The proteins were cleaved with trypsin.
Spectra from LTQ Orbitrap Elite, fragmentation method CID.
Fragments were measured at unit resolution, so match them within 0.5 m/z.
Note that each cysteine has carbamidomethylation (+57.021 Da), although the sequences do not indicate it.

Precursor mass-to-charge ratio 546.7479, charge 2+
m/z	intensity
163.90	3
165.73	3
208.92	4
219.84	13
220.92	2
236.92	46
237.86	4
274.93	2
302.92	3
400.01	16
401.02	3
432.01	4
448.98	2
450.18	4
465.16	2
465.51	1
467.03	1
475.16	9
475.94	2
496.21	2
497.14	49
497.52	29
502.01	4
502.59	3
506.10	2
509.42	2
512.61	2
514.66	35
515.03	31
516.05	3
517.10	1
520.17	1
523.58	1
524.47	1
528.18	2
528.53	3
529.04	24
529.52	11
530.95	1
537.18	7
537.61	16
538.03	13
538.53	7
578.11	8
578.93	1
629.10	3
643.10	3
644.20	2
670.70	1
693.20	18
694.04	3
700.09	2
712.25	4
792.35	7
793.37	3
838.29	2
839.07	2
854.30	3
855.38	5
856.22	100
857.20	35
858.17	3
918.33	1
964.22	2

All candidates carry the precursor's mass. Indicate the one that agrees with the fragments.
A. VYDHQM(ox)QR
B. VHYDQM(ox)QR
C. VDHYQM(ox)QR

B. b and y ions matched in the spectrum: 7 for A, 11 for B and 7 for C.

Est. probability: 99%
Fragment annotation: 302.92 y2, 450.18 y3, 578.11 y4, 693.20 y5, 856.22 y6, 497.14 y7^2, 236.92 b2, 400.01 b3, 515.03 b4, 643.10 b5, 432.01 y3-H2O, 208.92 a2, 537.61 precursor-H2O^2, 401.02 b3 13C, 516.05 b4 13C, 578.93 y4 13C, 694.04 y5 13C, 857.20 y6 13C